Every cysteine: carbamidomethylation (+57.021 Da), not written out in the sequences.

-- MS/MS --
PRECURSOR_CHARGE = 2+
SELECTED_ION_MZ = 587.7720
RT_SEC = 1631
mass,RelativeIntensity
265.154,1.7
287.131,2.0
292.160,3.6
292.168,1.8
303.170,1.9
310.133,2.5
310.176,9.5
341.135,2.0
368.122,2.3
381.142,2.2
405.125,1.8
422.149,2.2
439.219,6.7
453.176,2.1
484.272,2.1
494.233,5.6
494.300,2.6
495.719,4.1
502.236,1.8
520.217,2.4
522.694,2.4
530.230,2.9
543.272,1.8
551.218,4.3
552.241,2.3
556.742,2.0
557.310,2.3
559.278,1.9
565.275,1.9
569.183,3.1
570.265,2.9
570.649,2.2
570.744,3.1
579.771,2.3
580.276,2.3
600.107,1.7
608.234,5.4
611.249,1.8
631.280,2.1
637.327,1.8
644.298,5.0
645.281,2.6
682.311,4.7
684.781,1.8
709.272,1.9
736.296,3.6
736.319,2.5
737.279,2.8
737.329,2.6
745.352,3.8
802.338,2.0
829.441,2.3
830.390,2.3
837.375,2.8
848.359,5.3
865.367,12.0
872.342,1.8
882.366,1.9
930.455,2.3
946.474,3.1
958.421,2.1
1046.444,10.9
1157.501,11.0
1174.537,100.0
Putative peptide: KGCFGWEYK
Match probability: 99%
Mods: only the fixed ones | Formula: C55H75N13O14S | Precursor mass error: +1.5 ppm | Source protein: site-specific DNA-methyltransferase (adenine-specific) (CCNA_00869, A0A0H3C6H9) | Position in protein: 68-76 | Organism: Caulobacter vibrioides
Assigned peaks: 292.168 [y2-H2O]; 310.176 [y2]; 439.219 [y3]; 682.311 [y5]; 736.319 [b6]; 837.375 [a7]; 865.367 [b7]; 1046.444 [y8]; 1174.537 [p]

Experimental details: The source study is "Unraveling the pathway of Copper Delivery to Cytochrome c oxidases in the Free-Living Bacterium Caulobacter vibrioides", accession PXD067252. Taxonomy: Caulobacter vibrioides NA1000. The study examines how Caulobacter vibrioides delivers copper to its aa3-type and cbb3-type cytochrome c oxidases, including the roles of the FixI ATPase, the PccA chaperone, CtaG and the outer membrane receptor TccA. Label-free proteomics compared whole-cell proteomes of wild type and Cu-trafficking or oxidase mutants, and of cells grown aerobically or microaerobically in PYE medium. Sample conditions: strain: NA1000; material: whole cells. Cleavage enzyme: trypsin. Recorded on timsTOF Pro.